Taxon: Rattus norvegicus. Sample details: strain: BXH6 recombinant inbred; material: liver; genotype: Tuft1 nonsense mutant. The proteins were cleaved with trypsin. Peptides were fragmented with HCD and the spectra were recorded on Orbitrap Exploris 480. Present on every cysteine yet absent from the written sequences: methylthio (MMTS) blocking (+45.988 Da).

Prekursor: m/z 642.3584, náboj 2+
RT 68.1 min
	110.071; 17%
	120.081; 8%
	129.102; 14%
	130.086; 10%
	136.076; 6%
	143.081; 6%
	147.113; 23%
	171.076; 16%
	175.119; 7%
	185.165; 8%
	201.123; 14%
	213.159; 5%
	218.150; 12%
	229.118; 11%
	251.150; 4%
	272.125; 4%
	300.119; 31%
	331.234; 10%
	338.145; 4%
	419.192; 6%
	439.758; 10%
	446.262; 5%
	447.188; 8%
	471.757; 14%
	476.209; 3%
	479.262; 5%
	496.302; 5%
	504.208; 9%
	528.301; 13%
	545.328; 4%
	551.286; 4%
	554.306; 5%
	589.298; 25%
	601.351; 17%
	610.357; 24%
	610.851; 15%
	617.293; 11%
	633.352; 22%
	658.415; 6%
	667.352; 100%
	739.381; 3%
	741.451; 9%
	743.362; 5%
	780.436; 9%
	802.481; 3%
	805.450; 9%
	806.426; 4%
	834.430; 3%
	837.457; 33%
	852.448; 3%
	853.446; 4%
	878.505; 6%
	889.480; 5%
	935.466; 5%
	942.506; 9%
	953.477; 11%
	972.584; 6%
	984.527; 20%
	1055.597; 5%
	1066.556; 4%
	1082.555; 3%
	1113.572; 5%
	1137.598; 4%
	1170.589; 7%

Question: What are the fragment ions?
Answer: imm(H) = 110.071, y(1)-H2O = 129.102, y(1)-NH3 = 130.086, y(1) = 147.113, a(2) = 201.123, y(2) = 218.150, b(2) = 229.118, y(3) = 331.234, y(8)-CH4SO++ = 439.758, y(4) = 446.262, y(8)++ = 471.757, b(4) = 479.262, y(9)-CH4SO++ = 496.302, y(9)++ = 528.301, y(5) = 545.328, parent-CH4SO++ = 610.357, parent-H2O++ = 633.352, y(6) = 658.415, b(6) = 739.381, y(7)-CH4SO = 741.451, y(7) = 805.450, y(8)-CH4SO = 878.505, b(8)-CH4SO = 889.480, b(8)-H2O = 935.466, y(8) = 942.506, b(8) = 953.477, y(9) = 1055.597, b(9) = 1066.556, b(10) = 1137.598

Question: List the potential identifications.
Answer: EVLHM(+15.99)LVDLAK, probability 99%

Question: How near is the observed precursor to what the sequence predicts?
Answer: The calculated m/z is 642.3550, so the error is +5.2 ppm.

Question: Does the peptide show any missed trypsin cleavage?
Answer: None were missed.

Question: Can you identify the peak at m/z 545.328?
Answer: m/z 545.328 = y(5); the last 5 residues (VDLAK), charge 1+.

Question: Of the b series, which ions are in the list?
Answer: b2, b4, b6, b8, b9 and b10.